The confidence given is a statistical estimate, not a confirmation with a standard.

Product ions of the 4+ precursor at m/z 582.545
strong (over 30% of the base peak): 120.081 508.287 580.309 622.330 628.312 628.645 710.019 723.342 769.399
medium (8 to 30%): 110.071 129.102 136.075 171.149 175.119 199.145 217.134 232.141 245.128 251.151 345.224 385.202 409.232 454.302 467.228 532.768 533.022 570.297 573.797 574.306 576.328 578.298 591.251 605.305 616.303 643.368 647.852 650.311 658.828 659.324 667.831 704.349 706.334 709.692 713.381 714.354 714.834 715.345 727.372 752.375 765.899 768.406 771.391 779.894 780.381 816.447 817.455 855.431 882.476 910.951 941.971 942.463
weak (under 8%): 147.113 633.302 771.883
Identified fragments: 175.119 (y1), 232.141 (y2), 345.224 (y3), 508.287 (y4), 622.330 (y5), 769.399 (y6), 385.202 (y6(2+)), 882.476 (y7), 251.151 (b2), 467.228 (b4), 580.309 (b5), 727.372 (b6), 855.431 (b7), 659.324 (b11(2+)), 723.342 (b12(2+)), 779.894 (b13(2+)), 605.305 (y5-NH3), 752.375 (y6-NH3), 650.311 (b11-H2O(2+)), 714.354 (b12-H2O(2+)), 714.834 (b12-NH3(2+)), 578.298 (precursor-NH3(4+)), 110.071 (imm(H)), 120.081 (imm(F)), 136.075 (imm(Y))
Shortlist:
#1 HLSEIFQKSC(+57.02)SQIFNYLGR [very strong]
PTMs: carbamidomethylation on C10 | Elemental formula: C104H159N29O30S | Calculated mass: 2326.1528 Da | Explained intensity: 52% | Bonds covered: 13 of 18 | Precursor neutral mass: 2326.151 Da | Order taken from the database: H1-L2, S3-E4, K8-S11

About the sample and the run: Sample details: run type: standard. Fragmentation was done with HCD. The peptides are synthetic standards.